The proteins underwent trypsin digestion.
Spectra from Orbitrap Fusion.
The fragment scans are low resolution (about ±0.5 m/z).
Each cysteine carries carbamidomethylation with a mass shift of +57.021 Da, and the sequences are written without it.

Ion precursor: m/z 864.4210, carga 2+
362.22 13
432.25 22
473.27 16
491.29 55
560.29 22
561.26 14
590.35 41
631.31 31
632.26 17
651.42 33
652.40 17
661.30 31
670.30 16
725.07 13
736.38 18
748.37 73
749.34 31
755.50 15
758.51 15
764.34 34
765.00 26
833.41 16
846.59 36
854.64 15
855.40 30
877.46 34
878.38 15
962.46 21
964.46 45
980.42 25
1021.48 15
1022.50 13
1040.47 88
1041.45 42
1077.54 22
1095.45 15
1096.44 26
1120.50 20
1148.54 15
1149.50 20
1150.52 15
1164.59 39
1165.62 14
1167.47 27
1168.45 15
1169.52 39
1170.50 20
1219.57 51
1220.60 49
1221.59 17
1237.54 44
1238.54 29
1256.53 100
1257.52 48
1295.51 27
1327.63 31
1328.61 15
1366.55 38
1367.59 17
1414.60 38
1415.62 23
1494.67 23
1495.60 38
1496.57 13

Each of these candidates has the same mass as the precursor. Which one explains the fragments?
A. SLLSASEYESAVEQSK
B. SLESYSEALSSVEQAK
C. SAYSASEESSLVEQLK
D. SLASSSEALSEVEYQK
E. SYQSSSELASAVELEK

(A)
How many b and y ions match? 16 for A, 5 for B, 0 for C, 2 for D and 3 for E.

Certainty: secure
Ion assignments: y11 (1256.53), y9 (1040.47), y7 (748.37), y4 (491.29), b12-H2O (1219.57), b12-H2O iso1 (1220.60), y11 iso1 (1257.52), b12 (1237.54), y9 iso1 (1041.45), y5 (590.35), y10 (1169.52), y13 (1414.60), b13 (1366.55), y14²⁺ (764.34), y8 (877.46), y6 (661.30), y7 iso1 (749.34), y12 (1327.63), p-H2O²⁺ (855.40), b9 (980.42), b14 (1494.67), y13 iso1 (1415.62), b9-H2O (962.46), b11-H2O (1120.50), y10 iso1 (1170.50), b13 iso1 (1367.59), b7-H2O (670.30), y4-H2O (473.27), b8-H2O (833.41), y14-H2O²⁺ (755.50), y8 iso1 (878.38), y12 iso1 (1328.61), y3 (362.22)